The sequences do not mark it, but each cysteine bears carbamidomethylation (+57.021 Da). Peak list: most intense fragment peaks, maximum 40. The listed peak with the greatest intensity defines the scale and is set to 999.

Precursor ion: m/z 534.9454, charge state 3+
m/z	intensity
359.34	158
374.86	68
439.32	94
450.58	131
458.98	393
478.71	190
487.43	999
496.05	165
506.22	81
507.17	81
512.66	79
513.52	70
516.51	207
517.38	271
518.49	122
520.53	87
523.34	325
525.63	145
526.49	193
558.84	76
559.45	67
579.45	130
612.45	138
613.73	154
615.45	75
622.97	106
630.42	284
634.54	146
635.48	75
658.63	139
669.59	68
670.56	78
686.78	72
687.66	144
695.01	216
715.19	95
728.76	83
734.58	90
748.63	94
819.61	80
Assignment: VDGSSALGPANFQAIR
Probability: 99%
Also possible: none
PTMs: none | Formula: C69H111N21O23 | Calculated mass: 1601.8162 Da | Precursor error: -1.1 ppm | Intensity explained: 57% | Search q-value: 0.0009 | Specificity: one end was not made by the enzyme | Stretches of unproven order: V1-D2, G3-S5, Q13-A14
Assigned peaks: y3 or b4 at 359.34 | y6^2 at 374.86 | y8^2 at 458.98 | y4 at 487.43 | b6 at 517.38 | b6 iso1 at 518.49 | b12^2 at 558.84 | y11^2 at 579.45 | b7-18 at 612.45 | y12^2 or b13^2 at 622.97 | b7 at 630.42 | y5 at 634.54 | y5 iso1 at 635.48 | b14^2 at 658.63 | y14^2 at 695.01 | b15^2 at 715.19 | y6 at 748.63 | y7 at 819.61

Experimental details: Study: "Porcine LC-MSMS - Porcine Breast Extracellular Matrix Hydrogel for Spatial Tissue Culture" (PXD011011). Organism of origin: Sus scrofa domesticus. Recorded for this sample: material: decellularized breast fatty tissue extracellular matrix. The digesting enzyme was trypsin. The instrument in this experiment was LTQ Orbitrap Elite. Fragment tolerance: 0.5 m/z.